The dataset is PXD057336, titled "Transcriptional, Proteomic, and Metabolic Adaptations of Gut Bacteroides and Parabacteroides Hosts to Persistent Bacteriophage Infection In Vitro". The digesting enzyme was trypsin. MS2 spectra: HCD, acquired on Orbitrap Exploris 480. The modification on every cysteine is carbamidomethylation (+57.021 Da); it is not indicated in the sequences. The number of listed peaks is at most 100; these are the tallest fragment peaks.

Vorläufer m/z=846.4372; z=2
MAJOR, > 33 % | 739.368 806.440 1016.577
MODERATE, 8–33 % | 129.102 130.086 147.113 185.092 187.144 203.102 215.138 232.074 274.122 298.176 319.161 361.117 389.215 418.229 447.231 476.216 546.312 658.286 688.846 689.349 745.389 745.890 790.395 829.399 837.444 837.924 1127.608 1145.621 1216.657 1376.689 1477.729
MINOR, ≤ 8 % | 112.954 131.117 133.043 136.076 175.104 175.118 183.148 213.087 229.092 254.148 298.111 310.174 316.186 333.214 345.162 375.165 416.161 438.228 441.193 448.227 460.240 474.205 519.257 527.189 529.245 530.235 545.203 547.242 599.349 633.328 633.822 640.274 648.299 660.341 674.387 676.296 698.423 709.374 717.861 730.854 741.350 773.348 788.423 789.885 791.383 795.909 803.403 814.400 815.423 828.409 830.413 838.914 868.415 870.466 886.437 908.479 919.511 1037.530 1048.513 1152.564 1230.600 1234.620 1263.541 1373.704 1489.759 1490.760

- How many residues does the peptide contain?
  Residues: 15.

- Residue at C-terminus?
  Lysine, i.e. K.

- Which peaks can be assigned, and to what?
  y1-H2O	129.102
y1-NH3	130.086
imm C(cam)	133.043
imm Y	136.076
y1	147.113
b2-H2O	185.092
internal-TI-CO	187.144
b2	203.102
internal-TI	215.138
internal-CA	232.074
internal-IC	274.122
b3-H2O	298.176
b3	316.186
y3	319.161
internal-CAE	361.117
internal-PYK	389.215
y4	418.229
internal-ICAE	474.205
b4	476.216
b5-H2O	529.245
a6	648.299
b6-H2O	658.286
b6	676.296
y12²⁺	688.846
y12²⁺ iso1	689.349
internal-PIPYKV	698.423
y13²⁺	745.389
y13²⁺ iso1	745.890
b7	773.348
y7-H2O	788.423
y14²⁺	795.909
y7	806.440
precursor-NH3²⁺	837.924
b8-H2O	868.415
b8	886.437
y9	1016.577
y10-H2O	1127.608
y10	1145.621
y11	1216.657
b12	1373.704
y12	1376.689
y13	1489.759
y13 iso1	1490.760

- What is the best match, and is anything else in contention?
  TTICAEPIPYKVGDK, secure

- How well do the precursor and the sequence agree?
  Calculated m/z: 846.4373; error: -0.1 ppm.

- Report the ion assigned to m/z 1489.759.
  The annotation at m/z 1489.759 is y13, which stands for the last 13 residues (ICAEPIPYKVGDK), charge 1+.